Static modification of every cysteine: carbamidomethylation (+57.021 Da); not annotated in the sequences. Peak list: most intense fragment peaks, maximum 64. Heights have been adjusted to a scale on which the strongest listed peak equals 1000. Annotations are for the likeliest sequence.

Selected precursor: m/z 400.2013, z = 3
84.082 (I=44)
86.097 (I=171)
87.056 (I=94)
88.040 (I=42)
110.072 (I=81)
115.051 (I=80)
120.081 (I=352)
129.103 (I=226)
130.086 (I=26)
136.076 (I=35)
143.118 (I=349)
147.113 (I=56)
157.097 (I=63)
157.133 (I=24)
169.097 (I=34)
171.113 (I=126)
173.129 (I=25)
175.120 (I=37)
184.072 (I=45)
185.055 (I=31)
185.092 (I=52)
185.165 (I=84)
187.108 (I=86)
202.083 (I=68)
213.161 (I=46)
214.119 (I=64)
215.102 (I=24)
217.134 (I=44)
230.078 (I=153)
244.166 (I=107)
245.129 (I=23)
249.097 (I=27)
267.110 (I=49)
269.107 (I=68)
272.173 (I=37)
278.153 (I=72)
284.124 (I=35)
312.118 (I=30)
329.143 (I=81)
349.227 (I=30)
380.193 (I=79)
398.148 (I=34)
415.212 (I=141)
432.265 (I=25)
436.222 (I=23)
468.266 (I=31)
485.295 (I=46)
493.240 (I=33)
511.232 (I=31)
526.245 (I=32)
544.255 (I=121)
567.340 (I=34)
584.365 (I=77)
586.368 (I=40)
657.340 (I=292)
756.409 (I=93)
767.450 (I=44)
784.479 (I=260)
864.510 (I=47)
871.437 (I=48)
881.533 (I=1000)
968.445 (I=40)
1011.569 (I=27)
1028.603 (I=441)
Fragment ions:
84.082: Imm-K-NH3
86.097: Imm-L/I
87.056: a2+
88.040: Imm-D
110.072: Imm-H
115.051: b2+
129.103: y1-H2O+
130.086: y1-NH3+
147.113: y1+
214.119: b3+
278.153: y2+
380.193: internal LEH
398.148: internal EHM
415.212: y3+
436.222: y7++
493.240: y8++
511.232: internal LEHM
526.245: y4-H2O+
544.255: y4+
657.340: y5+
756.409: y6+
871.437: y7+
968.445: y8-NH3+
Proposed peptide: GGVNDVLEHMK
Confidence: 99%
Molecular formula: C50H83N15O17S | Theoretical neutral mass: 1197.5812 Da | Mass error: +0.7 ppm | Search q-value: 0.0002 | Precursor neutral mass: 1197.582 Da | Order not shown by the fragments: none

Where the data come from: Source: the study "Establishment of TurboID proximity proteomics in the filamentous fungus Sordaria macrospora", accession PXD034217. This sample is of Sordaria macrospora origin. Sample details: material: mycelium; medium: Sordaria Westergaard's medium with 50 nM biotin and 40 mg/L arginine; time: 4 days growth; treatment: biotin boost 10 µM, 30 min; extract: biotin affinity purification (Strep-Tactin). Protein digestion was performed with trypsin. Measured on Q Exactive HF. Multiply charged fragments may be listed at their singly charged m/z, since the data were charge-deconvoluted.